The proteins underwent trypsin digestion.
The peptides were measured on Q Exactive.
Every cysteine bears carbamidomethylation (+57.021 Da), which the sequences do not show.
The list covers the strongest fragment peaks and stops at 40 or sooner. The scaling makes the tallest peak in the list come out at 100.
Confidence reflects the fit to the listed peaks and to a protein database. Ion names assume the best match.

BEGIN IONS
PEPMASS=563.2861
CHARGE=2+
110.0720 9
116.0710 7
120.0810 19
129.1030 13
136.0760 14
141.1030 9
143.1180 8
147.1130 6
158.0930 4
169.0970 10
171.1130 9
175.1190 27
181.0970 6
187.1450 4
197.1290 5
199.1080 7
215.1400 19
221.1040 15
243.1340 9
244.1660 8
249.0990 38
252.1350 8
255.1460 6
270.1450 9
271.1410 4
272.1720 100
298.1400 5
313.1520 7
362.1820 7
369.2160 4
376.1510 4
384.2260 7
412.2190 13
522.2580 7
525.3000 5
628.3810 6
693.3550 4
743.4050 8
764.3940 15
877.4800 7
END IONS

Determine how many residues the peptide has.
A total of 9 residues.

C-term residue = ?
Residue: arginine (R).

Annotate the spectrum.
y1 175.1190 | y5 693.3550 | y6 764.3940 | y7 877.4800 | b2 249.0990 | b3 362.1820 | y1-NH3 158.0930 | a2 221.1040 | immonium H 110.0720 | immonium F 120.0810

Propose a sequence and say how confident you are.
{"[-17.0265]-QHIAEFLER": "very high, 99%"}

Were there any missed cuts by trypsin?
Missed sites: 0.